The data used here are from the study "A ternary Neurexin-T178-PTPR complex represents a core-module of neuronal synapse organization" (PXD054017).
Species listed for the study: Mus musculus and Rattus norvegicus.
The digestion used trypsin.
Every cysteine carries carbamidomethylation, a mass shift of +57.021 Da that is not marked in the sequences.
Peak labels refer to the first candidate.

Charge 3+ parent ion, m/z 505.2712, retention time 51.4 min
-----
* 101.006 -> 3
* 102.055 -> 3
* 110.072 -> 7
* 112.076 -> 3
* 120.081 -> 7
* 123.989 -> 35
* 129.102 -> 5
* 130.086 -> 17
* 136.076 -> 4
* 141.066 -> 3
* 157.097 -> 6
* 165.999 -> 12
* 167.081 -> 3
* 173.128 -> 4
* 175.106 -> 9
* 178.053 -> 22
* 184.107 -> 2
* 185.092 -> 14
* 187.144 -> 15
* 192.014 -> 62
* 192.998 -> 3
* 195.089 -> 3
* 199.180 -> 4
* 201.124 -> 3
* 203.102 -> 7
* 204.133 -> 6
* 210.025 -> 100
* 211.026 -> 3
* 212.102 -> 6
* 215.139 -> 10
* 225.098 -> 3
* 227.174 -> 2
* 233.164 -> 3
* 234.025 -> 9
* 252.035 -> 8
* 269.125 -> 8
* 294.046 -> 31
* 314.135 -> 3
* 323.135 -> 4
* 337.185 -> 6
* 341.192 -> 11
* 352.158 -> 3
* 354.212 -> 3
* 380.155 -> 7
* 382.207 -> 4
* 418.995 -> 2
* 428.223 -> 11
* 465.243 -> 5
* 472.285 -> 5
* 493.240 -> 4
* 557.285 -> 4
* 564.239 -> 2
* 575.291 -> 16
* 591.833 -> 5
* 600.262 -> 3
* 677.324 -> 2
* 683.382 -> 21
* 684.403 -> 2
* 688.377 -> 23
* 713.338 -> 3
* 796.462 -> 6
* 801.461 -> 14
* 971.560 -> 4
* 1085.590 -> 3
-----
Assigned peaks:
y2 204.133
y3 341.192
y4 428.223
y5 575.291
y6 688.377
y7 801.461
y9 971.560
y10 1085.590
y11^2+ 591.833
b2 203.102
b6 600.262
b7 713.338
y1-H2O 129.102
y1-NH3 130.086
y5-H2O 557.285
b2-H2O 185.092
b3-H2O 314.135
a2 175.106
int(PNG) 269.125
int(PNGL) 382.207
E immonium 102.055
H immonium 110.072
F immonium 120.081
Top candidate: TTEPNGLILFSHGK (high)
Modifications: none
Chemical formula: C68H108N18O21
Monoisotopic mass: 1512.7936 Da
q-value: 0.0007
Observed mass: 1512.792 Da
Order not fixed by the main ion series: G13-K14